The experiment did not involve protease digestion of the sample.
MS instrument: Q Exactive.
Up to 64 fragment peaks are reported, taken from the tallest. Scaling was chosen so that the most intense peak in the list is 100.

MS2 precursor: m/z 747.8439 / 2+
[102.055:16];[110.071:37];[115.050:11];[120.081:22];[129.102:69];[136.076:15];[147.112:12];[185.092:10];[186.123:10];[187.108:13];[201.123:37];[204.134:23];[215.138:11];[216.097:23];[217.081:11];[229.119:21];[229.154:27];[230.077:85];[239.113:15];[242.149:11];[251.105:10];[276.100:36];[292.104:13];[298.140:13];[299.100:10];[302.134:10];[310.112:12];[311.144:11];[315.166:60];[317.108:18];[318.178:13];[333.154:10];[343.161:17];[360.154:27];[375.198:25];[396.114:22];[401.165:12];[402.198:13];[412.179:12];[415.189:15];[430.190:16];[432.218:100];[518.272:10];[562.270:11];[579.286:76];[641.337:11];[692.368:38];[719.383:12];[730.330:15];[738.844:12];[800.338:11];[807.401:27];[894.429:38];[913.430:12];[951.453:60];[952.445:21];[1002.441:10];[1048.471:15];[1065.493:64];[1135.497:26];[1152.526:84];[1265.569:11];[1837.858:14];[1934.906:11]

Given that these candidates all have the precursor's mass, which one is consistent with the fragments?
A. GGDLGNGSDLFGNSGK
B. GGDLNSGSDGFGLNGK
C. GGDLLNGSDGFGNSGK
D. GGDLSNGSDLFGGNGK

GGDLSNGSDLFGGNGK, candidate D. The b and y ions that match come to 6 for A, 11 for B, 6 for C and 16 for D.

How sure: 99%
Fragment ions: {"115.050": "b2", "120.081": "immonium F", "129.102": "y1-H2O", "147.112": "y1", "186.123": "y2-H2O", "187.108": "y2-NH3", "201.123": "int LS", "204.134": "y2", "229.119": "int DL", "230.077": "b3", "315.166": "a4", "318.178": "y3", "343.161": "b4", "375.198": "y4", "402.198": "a5", "412.179": "b5-H2O", "415.189": "y5-NH3", "430.190": "b5", "432.218": "y5", "579.286": "y6", "692.368": "y7", "738.844": "prec-H2O^2", "807.401": "y8", "894.429": "y9", "951.453": "y10", "1048.471": "y11-NH3", "1065.493": "y11", "1135.497": "y12-NH3", "1152.526": "y12"}